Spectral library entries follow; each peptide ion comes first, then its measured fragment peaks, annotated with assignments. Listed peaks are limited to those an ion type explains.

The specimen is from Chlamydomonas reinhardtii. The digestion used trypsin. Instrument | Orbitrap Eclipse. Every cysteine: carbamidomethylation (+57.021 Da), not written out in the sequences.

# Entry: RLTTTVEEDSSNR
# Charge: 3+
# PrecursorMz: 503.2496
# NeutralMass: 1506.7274
175.119;1452(y1)  289.162;1005(y2)
327.701;1735(b6-H2O^2)  376.194;3076(y3)
401.227;1281(b7^2)  463.226;6220(y4)
555.325;5252(b5-H2O)  573.335;9483(b5)
578.253;8681(y5)  644.409;2401(a6)
672.403;9999(b6)  689.285;1342(y6-H2O)
707.295;7738(y6)  801.446;4644(b7)
818.327;2295(y7-H2O)  836.337;6804(y7)
How sure: secure, 99%

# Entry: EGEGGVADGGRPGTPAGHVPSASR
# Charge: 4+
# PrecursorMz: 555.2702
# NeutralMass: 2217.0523
169.061;1400(b2-H2O)  187.071;1440(b2)
244.093;582(int. GEG)  256.129;637(int. PGT)
298.104;749(b3-H2O)  355.125;1609(b4-H2O)
412.146;1933(b5-H2O)  420.220;492(y4)
489.760;588(y10^2)  490.262;659(y10^2 M+1)
501.930;1356(y16^3)  502.264;1806(y16^3 M+1)
511.216;958(b6-H2O)  517.273;9999(y5)
563.953;6894(y18^3)  596.975;1791(y19^3)
615.983;1852(y20^3)  616.342;1098(y6)
634.990;3889(y21^3)  809.907;875(y17^2)
810.410;1075(y17^2 M+1)  845.423;1546(y18^2)
How sure: secure, 99%

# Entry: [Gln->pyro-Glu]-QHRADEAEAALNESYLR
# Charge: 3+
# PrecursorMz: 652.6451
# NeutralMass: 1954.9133
157.133;331(int. AL-CO)  175.119;1324(y1)
185.128;319(int. AL)  201.087;376(int. EA)
228.135;563(int. LN)  244.092;322(int. NE)
288.204;410(y2)  296.135;834(b5^2)
360.656;1451(b6^2)  387.171;442(b7-H2O^2)
391.197;347(y6^2)  396.175;2385(b7^2)
447.738;621(y7^2)  451.267;1098(y3)
460.697;7255(b8^2)  487.210;364(b9-H2O^2)
487.711;377(b9-H2O^2 M+1)  496.215;9999(b9^2)
518.775;379(y9^2)  531.734;4545(b10^2)
538.299;3122(y4)  591.264;1204(b5)
645.298;438(b12^2)  646.974;692(parent-NH3^3)
667.341;2335(y5)  709.819;449(b13^2)
720.306;2090(b6)  764.357;846(y6-NH3)
781.384;8027(y6)  791.343;1916(b7)
877.441;974(y7-NH3)  892.391;503(a8)
894.468;4201(y7)  920.385;2622(b8)
948.478;485(y8-NH3)  965.505;2822(y8)
991.422;2151(b9)  1019.518;427(y9-NH3)
1034.463;646(a10)  1036.540;1636(y9)
1044.444;382(b10-H2O)  1062.460;4428(b10)
1165.586;390(y10)  1175.546;648(b11)
How sure: secure, 99%

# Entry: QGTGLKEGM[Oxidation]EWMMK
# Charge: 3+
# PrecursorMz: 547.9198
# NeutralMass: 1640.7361
159.092;574(immonium W)  169.061;240(b2-NH3)
270.108;363(b3-NH3)  278.153;881(y2)
327.130;614(b4-NH3)  409.194;692(y3)
439.230;342(b5-H2O)  440.213;289(b5-NH3)
486.225;282(y12^3)  541.916;9999(parent-H2O^3)
561.259;229(y9-CH4SO^2)  593.258;1904(y9^2)
595.273;810(y4)  646.311;250(y11-CH4SO^2)
649.800;770(y10^2)  669.305;259(y11-H2O^2)
678.311;1229(y11^2)  724.315;925(y5)
728.834;639(y12^2)  754.372;371(b8-NH3)
757.345;826(y13^2)  864.375;236(y7-CH4SO)
928.372;443(y7)  1057.414;449(y8)
How sure: secure, 99%

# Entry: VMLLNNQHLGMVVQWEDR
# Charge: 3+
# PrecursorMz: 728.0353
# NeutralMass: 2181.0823
175.119;972(y1)  203.121;8820(a2)
231.116;8490(b2)  290.146;1331(y2)
344.200;3874(b3)  416.701;982(y6^2)
605.268;2825(y4)  722.360;1066(parent-NH3^3)
733.326;2761(y5)  806.390;1566(y13^2)
806.889;1777(y13^2 M+1)  832.394;3333(y6)
863.410;2970(y14^2)  919.952;5497(y15^2)
920.453;8292(y15^2 M+1)  931.460;1351(y7)
976.494;9999(y16^2)  1119.523;4461(y9)
1232.608;1666(y10)  1233.613;2812(b11-H2O)
How sure: secure, 99%